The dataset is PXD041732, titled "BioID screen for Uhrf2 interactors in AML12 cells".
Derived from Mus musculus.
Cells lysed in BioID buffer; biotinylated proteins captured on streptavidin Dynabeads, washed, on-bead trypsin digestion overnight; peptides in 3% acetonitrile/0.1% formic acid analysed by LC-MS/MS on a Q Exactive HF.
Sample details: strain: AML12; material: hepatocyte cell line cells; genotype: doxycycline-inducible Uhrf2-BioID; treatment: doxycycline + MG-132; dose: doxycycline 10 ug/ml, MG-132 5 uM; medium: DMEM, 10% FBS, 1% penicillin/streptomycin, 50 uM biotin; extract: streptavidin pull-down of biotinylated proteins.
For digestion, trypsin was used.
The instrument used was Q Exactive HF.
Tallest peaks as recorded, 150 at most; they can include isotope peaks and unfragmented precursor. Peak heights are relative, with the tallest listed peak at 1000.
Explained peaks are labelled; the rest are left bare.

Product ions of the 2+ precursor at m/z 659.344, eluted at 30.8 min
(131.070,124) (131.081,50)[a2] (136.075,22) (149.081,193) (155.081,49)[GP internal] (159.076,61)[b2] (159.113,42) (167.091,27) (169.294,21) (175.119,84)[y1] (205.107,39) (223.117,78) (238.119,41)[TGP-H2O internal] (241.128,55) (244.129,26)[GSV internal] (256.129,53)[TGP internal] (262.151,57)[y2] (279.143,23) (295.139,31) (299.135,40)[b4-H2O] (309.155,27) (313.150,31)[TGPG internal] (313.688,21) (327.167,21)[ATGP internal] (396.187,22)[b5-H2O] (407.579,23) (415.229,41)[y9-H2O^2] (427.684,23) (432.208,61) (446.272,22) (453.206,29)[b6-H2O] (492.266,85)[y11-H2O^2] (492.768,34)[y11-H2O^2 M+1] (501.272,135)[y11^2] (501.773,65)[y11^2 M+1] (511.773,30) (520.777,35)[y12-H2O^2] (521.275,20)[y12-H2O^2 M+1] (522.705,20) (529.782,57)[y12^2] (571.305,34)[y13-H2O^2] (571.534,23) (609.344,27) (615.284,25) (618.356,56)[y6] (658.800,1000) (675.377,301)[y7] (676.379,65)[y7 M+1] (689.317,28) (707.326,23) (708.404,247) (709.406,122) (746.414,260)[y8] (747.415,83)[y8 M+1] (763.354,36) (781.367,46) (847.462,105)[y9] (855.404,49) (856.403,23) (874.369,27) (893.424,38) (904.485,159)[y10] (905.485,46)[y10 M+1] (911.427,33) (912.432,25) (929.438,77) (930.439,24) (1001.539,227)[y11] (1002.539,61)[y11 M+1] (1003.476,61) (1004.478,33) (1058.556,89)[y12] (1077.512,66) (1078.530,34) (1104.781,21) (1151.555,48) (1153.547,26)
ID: SATGPGTAGGSVISR (0.99)
Modifications: none
Formula: C53H92N18O21
Matched intensity: 45%
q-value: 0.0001
From protein: Zinc finger protein 687 (Znf687, Q9D2D7)
Protein positions: 478-492
Protein's organism: Mus musculus
Observed mass: 1316.673 Da